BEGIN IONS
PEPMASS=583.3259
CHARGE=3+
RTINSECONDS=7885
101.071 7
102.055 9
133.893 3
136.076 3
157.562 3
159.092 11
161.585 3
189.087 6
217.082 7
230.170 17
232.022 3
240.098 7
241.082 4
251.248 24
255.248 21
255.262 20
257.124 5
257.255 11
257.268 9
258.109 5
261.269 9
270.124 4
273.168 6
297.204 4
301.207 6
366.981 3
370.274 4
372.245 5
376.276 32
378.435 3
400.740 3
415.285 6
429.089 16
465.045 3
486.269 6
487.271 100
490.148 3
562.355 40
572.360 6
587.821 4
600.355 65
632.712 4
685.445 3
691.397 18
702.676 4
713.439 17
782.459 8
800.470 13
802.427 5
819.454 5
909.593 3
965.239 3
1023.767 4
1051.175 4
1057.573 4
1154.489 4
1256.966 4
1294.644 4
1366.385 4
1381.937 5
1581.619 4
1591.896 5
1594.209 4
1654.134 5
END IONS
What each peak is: 101.071 imm Q; 102.055 imm E; 159.092 imm W; 189.087 int. SE-CO; 217.082 int. SE; 230.170 intact tag; 240.098 int. EQ-H2O; 258.109 int. EQ; 273.168 y2-NH3^2+; 301.207 b1; 372.245 b2; 376.276 y1; 487.271 b3; 562.355 y2; 572.360 a4; 600.355 b4; 685.445 a5; 691.397 y3; 713.439 b5; 782.459 b6-H2O; 800.470 b6; 802.427 y4-NH3; 819.454 y4; 1057.573 b8
Interpretation: [TMT6plex]-AADLLSEQEWK[TMT6plex]
Match confidence: almost certain
Chemical formula: C73[13C]8H128N16[15N]2O24; Explained intensity: 63%; Source protein: Malonyl-CoA decarboxylase, mitochondrial (A0A3Q2GGW0); Location: 358-368; Organism: Cyprinodon variegatus

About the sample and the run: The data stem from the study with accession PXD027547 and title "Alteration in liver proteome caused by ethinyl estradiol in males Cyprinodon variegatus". Taxonomy: Cyprinodon variegatus. The sample: run type: fraction series; material: liver; sex: male; TMT mix: 5 ethinyl estradiol 100 ng/L pools and 5 solvent control (DMSO) pools; time: 7 days exposure. Enzyme: trypsin. Acquired on LTQ Orbitrap Elite.